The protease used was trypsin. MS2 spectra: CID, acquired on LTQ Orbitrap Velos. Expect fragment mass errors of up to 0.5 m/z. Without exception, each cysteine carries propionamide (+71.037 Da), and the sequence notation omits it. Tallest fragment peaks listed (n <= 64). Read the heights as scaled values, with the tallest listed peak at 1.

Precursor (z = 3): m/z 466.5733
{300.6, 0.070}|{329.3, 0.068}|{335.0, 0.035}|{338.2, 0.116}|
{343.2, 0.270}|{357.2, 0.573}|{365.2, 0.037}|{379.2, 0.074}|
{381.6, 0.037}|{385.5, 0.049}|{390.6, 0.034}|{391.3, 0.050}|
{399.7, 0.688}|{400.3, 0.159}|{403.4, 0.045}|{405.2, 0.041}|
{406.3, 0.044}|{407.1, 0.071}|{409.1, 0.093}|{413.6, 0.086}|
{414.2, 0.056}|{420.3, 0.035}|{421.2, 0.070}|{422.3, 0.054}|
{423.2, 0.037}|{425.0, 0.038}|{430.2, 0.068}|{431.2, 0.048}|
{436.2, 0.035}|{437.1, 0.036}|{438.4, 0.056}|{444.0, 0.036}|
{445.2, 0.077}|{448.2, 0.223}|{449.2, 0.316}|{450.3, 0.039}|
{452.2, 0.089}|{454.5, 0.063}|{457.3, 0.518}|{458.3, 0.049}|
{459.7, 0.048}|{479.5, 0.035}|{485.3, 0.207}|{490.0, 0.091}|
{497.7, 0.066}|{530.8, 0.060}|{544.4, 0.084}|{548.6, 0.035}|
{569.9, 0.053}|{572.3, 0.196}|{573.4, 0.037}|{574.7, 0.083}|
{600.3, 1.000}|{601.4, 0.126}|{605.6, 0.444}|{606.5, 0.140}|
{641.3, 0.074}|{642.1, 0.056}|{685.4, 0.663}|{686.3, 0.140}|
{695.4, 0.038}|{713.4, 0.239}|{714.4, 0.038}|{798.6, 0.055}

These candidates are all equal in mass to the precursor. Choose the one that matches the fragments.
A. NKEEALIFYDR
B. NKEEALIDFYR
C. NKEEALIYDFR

B - NKEEALIDFYR. Matching b and y ions: 12 for A, 16 for B and 13 for C.

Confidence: 99%
Interpreted peaks: 338.2 = y2, 343.2 = b6²⁺, 357.2 = y5²⁺, 399.7 = b7²⁺, 413.6 = y6²⁺, 449.2 = y7²⁺, 457.3 = b8²⁺, 485.3 = y3, 530.8 = b9²⁺, 572.3 = b5, 573.4 = b5 13C, 600.3 = y4, 601.4 = y4 13C, 685.4 = b6, 686.3 = b6 13C, 713.4 = y5, 714.4 = y5 13C, 798.6 = b7